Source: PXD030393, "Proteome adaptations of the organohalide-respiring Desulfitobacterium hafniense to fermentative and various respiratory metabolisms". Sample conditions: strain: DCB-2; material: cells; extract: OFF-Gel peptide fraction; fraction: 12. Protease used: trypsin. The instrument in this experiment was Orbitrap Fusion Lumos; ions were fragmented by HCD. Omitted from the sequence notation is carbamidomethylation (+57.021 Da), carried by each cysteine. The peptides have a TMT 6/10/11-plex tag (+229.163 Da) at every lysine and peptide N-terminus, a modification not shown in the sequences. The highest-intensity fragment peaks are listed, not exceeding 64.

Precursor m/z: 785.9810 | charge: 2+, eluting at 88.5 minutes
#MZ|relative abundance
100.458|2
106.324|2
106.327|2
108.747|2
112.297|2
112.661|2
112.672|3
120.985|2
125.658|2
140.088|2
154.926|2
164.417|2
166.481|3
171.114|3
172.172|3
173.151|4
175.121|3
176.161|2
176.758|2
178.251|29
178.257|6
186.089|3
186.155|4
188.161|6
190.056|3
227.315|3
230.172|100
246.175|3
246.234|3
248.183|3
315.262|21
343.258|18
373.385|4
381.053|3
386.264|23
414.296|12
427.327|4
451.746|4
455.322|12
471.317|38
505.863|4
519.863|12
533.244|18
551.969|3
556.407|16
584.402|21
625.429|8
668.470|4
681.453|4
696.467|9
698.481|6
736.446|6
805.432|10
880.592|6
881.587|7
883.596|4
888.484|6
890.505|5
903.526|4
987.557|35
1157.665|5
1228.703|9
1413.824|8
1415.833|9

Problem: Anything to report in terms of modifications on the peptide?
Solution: No reportable modification.

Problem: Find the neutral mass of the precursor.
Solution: In daltons, 1569.947, from (m/z − 1.00728) × 2.

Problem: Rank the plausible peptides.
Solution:
  IAGLPKPTGCV, very strong, 99%

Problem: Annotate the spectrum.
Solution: 230.172 [whole tag] | 315.262 [a1] | 343.258 [b1] | 414.296 [b2] | 471.317 [b3] | 519.863 [b6(2+)] | 533.244 [y5] | 556.407 [a4] | 584.402 [b4] | 625.429 [int. GLPK] | 681.453 [b5] | 890.505 [y6] | 987.557 [y7] | 1157.665 [y9] | 1228.703 [y10]

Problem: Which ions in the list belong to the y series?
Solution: y5, y6, y7, y9 and y10.

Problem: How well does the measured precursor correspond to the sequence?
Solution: The calculated m/z comes out at 785.9732, for an error of +9.9 ppm.